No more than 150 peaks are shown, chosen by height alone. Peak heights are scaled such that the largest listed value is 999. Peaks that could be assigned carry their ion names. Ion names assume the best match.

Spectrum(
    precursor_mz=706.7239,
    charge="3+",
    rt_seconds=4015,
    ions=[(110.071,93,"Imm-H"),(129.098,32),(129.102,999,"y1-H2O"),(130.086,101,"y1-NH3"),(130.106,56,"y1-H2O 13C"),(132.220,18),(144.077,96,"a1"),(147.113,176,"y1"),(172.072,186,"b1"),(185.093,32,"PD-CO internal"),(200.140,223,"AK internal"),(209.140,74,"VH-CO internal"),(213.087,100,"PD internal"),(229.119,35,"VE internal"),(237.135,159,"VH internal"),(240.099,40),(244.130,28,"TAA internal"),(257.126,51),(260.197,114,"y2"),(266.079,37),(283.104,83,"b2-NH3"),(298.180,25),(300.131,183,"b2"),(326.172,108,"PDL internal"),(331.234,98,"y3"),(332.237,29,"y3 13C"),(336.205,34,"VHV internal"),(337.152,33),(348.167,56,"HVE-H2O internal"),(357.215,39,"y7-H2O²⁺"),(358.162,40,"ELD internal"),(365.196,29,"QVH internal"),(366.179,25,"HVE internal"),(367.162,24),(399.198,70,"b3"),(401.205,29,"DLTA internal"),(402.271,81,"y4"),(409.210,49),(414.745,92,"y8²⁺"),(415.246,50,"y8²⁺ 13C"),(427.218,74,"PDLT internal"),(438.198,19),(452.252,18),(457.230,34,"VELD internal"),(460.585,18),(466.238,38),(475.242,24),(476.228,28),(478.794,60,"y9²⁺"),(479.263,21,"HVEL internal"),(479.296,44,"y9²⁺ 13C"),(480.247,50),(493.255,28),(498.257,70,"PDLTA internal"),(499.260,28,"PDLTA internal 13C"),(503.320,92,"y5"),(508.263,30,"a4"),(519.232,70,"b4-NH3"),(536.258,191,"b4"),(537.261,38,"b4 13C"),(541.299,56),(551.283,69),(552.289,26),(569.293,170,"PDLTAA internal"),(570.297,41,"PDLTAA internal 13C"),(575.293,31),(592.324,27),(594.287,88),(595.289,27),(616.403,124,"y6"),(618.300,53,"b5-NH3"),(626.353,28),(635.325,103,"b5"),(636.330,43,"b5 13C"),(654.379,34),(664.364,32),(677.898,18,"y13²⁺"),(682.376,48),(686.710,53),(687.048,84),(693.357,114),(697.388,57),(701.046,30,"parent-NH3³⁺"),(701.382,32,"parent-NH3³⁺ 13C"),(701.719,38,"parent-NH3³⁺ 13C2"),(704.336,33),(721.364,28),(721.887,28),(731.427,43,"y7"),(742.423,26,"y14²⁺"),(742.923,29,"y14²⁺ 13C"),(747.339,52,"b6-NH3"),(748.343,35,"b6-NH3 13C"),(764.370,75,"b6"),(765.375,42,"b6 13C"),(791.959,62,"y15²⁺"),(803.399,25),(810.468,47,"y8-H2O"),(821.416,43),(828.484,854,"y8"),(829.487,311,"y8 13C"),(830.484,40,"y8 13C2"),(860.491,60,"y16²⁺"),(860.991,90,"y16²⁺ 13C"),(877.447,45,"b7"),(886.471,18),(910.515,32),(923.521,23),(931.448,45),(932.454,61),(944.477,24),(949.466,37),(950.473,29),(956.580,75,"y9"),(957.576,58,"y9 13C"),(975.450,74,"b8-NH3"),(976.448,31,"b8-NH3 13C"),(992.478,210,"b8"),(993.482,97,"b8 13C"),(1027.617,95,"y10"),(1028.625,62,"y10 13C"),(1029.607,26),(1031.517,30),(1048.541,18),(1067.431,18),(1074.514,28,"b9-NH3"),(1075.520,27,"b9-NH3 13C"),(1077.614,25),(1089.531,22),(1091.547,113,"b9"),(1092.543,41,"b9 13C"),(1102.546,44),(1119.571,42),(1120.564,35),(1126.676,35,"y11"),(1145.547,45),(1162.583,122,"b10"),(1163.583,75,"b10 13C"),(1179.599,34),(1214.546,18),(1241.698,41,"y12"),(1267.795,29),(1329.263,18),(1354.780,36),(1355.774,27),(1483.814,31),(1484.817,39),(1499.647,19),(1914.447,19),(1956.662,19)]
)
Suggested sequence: (carb)-QQVHVELDVAKPDLTAALK, 99%
Modified residues: carbamylation on the N-terminus; Theoretical neutral mass: 2117.1481 Da; Error: +0.9 ppm; Matched intensity: 77%; Backbone bonds with an ion: 18 of 18; Species: Homo sapiens; Measured neutral mass: 2117.150 Da; Residues whose order the peaks leave open: none

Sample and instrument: Sampled organism(s): Homo sapiens. Proteins were digested with trypsin. Ion dissociation was performed by HCD.